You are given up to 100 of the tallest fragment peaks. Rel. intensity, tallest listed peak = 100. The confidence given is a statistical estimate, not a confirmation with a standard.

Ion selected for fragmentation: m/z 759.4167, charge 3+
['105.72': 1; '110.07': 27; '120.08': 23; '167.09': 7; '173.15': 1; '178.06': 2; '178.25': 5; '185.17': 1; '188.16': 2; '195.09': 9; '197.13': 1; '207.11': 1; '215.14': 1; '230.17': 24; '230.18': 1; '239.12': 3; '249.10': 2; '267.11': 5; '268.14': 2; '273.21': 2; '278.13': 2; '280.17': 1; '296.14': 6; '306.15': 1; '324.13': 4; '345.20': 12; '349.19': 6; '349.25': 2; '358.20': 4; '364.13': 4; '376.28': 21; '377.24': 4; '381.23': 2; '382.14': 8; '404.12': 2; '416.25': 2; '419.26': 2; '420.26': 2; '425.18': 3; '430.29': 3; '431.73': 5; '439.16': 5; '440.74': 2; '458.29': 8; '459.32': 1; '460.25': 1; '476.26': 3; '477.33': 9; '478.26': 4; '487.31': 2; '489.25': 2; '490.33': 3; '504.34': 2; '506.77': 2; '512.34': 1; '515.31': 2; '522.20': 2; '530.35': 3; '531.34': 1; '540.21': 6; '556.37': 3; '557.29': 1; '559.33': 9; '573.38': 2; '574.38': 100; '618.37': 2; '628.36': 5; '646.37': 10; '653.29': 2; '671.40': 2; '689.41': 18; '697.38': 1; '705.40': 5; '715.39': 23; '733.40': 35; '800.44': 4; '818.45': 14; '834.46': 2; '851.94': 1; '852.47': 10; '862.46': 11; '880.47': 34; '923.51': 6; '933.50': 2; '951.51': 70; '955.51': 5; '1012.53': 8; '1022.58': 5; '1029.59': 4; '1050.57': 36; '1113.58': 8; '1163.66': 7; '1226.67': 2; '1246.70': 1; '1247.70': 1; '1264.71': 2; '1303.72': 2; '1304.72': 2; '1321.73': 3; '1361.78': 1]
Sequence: [TMT6plex]-DLTSSFAVITGHEDPTK[TMT6plex], 99%
Mods: a TMT 6/10/11-plex tag on the N-terminus and a TMT 6/10/11-plex tag on K17 | Calculated monoisotopic mass: 2275.2102 Da | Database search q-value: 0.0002 | From protein: uroporphyrinogen-III C-methyltransferase (Dhaf_3353, B8G2M1) | Taxon: Desulfitobacterium hafniense | Measured neutral mass: 2275.228 Da
Peak identities:
mz,ion
110.07,immonium H
120.08,immonium F
167.09,internal GH-CO
195.09,internal GH
197.13,internal LT-H2O
215.14,internal LT
230.17,tag ion
239.12,internal HE-CO
249.10,internal HE-H2O
267.11,internal HE
278.13,internal TGH-H2O
296.14,internal TGH
306.15,internal SFA
324.13,internal GHE
345.20,b_1
364.13,internal HED-H2O
376.28,y_1
382.14,internal HED
425.18,internal TGHE
430.29,a_2
439.16,internal GHED
458.29,b_2
459.32,y_2-H2O
477.33,y_2
478.26,y_6++
506.77,y_7++
531.34,a_3
556.37,y_3-H2O
557.29,y_8++
559.33,b_3
574.38,y_3
618.37,a_4
628.36,b_4-H2O
646.37,b_4
671.40,y_4-H2O
689.41,y_4
705.40,a_5
715.39,b_5-H2O
733.40,b_5
800.44,y_5-H2O
818.45,y_5
851.94,b_14++
852.47,a_6
862.46,b_6-H2O
880.47,b_6
923.51,a_7
933.50,b_7-H2O
951.51,b_7
955.51,y_6
1012.53,y_7
1022.58,a_8
1050.57,b_8
1113.58,y_8
1163.66,b_9
1226.67,y_9
1246.70,b_10-H2O
1247.70,b_10-H2O M+1
1264.71,b_10
1303.72,b_11-H2O
1304.72,b_11-H2O M+1
1321.73,b_11

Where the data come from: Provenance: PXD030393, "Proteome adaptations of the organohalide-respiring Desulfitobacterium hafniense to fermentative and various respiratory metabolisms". Taxonomy: Desulfitobacterium hafniense DCB-2. Sample conditions: strain: DCB-2; material: cells; extract: OFF-Gel peptide fraction; fraction: 01. Enzyme: trypsin. The instrument in this experiment was Orbitrap Fusion Lumos; ions were fragmented by HCD.